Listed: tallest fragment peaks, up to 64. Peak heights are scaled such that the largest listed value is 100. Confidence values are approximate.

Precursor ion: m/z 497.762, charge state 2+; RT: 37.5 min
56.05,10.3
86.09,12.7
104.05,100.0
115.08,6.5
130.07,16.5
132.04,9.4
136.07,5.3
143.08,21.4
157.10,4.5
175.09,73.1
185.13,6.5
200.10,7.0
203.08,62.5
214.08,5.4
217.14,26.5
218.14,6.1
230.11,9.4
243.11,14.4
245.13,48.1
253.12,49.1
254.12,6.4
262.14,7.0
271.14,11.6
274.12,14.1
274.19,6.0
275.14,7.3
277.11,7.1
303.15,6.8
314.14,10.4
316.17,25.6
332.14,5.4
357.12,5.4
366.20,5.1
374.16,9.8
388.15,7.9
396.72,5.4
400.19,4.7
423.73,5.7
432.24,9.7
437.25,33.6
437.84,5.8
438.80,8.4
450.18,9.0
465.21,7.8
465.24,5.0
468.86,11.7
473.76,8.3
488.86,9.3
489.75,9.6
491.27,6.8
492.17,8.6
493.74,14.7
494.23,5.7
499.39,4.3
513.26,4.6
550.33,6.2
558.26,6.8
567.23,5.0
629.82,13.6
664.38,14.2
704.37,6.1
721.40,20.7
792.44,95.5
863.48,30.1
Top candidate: MAAGNIYVR
How sure: 0.99
PTMs: none | Elemental formula: C43H71N13O12S | Protein: NH(3)-dependent NAD(+) synthetase (nadE, I3R5Z8) | Taxon: Haloferax mediterranei | Measured neutral mass: 993.509 Da
Assigned peaks:
56.05,10.3 <?>
86.09,12.7 <L/I immonium>
104.05,100.0 <M immonium>
115.08,6.5 <?>
130.07,16.5 <?>
132.04,9.4 <?>
136.07,5.3 <?>
143.08,21.4 <internal AA>
157.10,4.5 <?>
175.09,73.1 <a2+>
185.13,6.5 <?>
200.10,7.0 <?>
203.08,62.5 <b2+>
214.08,5.4 <?>
217.14,26.5 <?>
218.14,6.1 <?>
230.11,9.4 <?>
243.11,14.4 <internal AGN>
245.13,48.1 <?>
253.12,49.1 <?>
254.12,6.4 <?>
262.14,7.0 <?>
271.14,11.6 <?>
274.12,14.1 <b3+>
274.19,6.0 <y2+>
275.14,7.3 <?>
277.11,7.1 <?>
303.15,6.8 <?>
314.14,10.4 <?>
316.17,25.6 <?>
332.14,5.4 <?>
357.12,5.4 <?>
366.20,5.1 <?>
374.16,9.8 <?>
388.15,7.9 <?>
396.72,5.4 <y7++>
400.19,4.7 <?>
423.73,5.7 <y8-NH3++>
432.24,9.7 <y8++>
437.25,33.6 <y3+>
437.84,5.8 <?>
438.80,8.4 <?>
450.18,9.0 <?>
465.21,7.8 <?>
465.24,5.0 <?>
468.86,11.7 <?>
473.76,8.3 <?>
488.86,9.3 <?>
489.75,9.6 <?>
491.27,6.8 <?>
492.17,8.6 <?>
493.74,14.7 <?>
494.23,5.7 <?>
499.39,4.3 <?>
513.26,4.6 <?>
550.33,6.2 <y4+>
558.26,6.8 <b6+>
567.23,5.0 <?>
629.82,13.6 <?>
664.38,14.2 <y5+>
704.37,6.1 <y6-NH3+>
721.40,20.7 <y6+>
792.44,95.5 <y7+>
863.48,30.1 <y8+>

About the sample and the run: Sampled organism(s): Haloferax mediterranei ATCC 33500. The sample: strain: R-4 (ATCC 33500); material: membrane fraction (detergent micelles); genotype: wild type; treatment: anaerobic with 50 mM nitrate (denitrifying); time: 6 days anaerobic incubation; medium: 20% salt water with 0.5% yeast extract; extract: Triton X-100 solubilised membrane proteins; method: reversed-phase peptide LC, positive ESI QTOF, Auto MS/MS. Proteins were cut into peptides with trypsin. Fragment ions were generated by CID.